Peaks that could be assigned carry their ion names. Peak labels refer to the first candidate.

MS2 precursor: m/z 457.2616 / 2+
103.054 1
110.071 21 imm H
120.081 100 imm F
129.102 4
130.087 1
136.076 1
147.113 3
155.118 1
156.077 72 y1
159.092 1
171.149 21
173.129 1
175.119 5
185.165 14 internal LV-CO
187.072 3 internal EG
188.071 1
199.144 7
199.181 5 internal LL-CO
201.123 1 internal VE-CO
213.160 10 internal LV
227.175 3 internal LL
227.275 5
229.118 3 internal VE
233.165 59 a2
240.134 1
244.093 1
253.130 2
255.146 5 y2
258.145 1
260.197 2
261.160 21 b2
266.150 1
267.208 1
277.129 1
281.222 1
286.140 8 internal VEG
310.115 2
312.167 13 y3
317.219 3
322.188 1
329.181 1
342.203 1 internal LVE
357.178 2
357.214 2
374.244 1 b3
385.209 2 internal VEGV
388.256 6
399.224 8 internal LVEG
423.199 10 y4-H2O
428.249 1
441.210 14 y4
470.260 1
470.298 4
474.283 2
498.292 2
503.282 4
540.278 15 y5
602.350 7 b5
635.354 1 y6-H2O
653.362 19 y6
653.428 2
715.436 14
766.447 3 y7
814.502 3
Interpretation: FLLVEGVH
Certainty: 99%
Error: +1.9 ppm; Bond coverage: 7 of 7; Measured neutral mass: 912.509 Da; Order not shown by the fragments: none

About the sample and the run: Digestion enzyme: trypsin. Spectra were acquired by HCD fragmentation.